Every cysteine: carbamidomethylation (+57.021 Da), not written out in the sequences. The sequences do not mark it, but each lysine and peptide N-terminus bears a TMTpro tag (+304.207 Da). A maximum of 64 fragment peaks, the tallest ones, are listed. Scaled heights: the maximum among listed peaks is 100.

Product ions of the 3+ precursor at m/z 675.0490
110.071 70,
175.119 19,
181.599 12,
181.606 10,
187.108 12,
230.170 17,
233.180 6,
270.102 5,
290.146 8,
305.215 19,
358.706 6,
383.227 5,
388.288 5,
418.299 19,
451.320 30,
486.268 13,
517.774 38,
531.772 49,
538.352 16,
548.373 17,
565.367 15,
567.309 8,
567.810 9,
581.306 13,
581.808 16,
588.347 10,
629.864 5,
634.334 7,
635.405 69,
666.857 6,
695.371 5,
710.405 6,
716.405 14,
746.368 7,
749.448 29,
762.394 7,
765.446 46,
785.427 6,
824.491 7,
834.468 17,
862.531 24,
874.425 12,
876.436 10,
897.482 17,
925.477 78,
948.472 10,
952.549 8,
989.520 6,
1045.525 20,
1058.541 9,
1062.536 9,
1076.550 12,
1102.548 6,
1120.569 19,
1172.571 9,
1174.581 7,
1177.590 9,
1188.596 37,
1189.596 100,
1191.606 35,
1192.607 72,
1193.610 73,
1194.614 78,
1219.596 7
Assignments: 110.071: imm H | 305.215: intact tag | 418.299: b1 | 451.320: y1 | 531.772: b6++ | 538.352: y2 | 565.367: b2 | 581.306: b7++ | 581.808: b7++ M+1 | 635.405: y3 | 749.448: y4 | 765.446: b4 | 862.531: y5 | 897.482: a5 | 925.477: b5 | 1062.536: b6
Shortlist: {"LFAECHVINPSK": "99%"}
Molecular formula: C79[13C]14H149N19[15N]4O24S
Monoisotopic mass: 2022.1218 Da
Order not fixed by the main ion series: A3-E4

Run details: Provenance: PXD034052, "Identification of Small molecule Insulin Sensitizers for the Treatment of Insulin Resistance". Organism(s): Mus musculus. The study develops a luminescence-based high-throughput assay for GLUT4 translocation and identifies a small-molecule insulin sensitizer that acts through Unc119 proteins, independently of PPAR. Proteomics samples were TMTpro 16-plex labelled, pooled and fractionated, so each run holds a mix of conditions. The digest was prepared with trypsin. Acquired on Orbitrap Eclipse with HCD.